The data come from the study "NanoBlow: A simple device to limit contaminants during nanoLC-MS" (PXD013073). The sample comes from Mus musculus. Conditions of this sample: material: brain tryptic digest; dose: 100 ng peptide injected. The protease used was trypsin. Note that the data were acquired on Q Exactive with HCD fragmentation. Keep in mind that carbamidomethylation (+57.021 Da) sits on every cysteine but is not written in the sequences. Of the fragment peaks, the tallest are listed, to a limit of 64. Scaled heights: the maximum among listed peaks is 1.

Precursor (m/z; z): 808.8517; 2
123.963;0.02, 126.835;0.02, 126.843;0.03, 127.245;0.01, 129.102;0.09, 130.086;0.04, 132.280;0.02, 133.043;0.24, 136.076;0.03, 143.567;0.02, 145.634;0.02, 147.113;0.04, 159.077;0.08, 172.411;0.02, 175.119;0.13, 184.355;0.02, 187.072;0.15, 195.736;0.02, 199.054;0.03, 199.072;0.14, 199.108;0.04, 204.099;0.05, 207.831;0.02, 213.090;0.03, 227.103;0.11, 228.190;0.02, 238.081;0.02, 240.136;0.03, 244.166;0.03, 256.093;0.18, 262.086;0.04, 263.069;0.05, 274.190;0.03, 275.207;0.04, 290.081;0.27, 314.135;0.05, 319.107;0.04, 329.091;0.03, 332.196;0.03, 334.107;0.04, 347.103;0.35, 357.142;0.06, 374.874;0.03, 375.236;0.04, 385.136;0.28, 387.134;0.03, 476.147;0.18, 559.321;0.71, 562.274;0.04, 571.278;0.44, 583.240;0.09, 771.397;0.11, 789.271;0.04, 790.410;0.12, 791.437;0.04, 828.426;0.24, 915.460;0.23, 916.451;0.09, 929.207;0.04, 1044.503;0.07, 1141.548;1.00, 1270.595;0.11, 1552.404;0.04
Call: DACEPESGPDPSTVR - almost certain
Theoretical neutral mass: 1615.6784 Da
Mass error: +6.4 ppm
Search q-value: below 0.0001
Order not shown by the fragments: D1-A2, P9-D10, P11-S12
Explained peaks: 133.043 C(cam) immonium, 159.077 a2, 175.119 y1, 187.072 b2, 199.108 EP-CO internal, 213.090 PD internal, 227.103 EP internal, 262.086 CE-CO internal, 274.190 y2, 290.081 CE internal, 314.135 PES internal, 319.107 a3, 329.091 b3-H2O, 347.103 b3, 357.142 SGPD internal, 375.236 y3, 387.134 CEP internal, 476.147 b4, 559.321 y5, 562.274 y11-H2O++, 571.278 y11++, 583.240 PESGPD internal, 771.397 y7, 789.271 b7, 828.426 y8, 915.460 y9, 1044.503 y10, 1141.548 y11, 1270.595 y12